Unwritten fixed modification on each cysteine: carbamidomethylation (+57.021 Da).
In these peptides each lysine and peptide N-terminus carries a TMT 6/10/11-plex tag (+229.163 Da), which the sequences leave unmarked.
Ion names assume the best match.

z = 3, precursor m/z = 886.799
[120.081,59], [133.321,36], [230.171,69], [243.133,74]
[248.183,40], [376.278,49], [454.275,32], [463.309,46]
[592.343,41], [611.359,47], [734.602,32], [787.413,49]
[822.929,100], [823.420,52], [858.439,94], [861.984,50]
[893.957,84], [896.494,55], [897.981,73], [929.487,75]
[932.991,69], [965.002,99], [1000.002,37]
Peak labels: intact tag 230.17; y2-H2O 243.13; b12²⁺ 787.41; b13²⁺ 822.93; b14²⁺ 858.44; y18²⁺ 861.98; b15²⁺ 893.96; b16²⁺ 929.49; b17²⁺ 965.00; y20²⁺ 1000.00
Candidate sequences:
* SLTEEM[Oxidation]ALREPAAAAAALLGGEEI, 90%
Elemental formula: C111[13C]4H193N28[15N]O40S
Monoisotopic mass: 2657.3785 Da
Matched intensity: 54%
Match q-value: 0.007
Protein match: Dickkopf-related protein 3 (DKK3, Q9UBP4)
Observed mass: 2657.375 Da

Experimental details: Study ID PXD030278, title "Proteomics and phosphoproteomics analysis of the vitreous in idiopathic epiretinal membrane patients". Biological source: Homo sapiens. Experimental condition: material: vitreous humor. Proteolysis was carried out with trypsin. These are HCD spectra acquired on Orbitrap Exploris 480.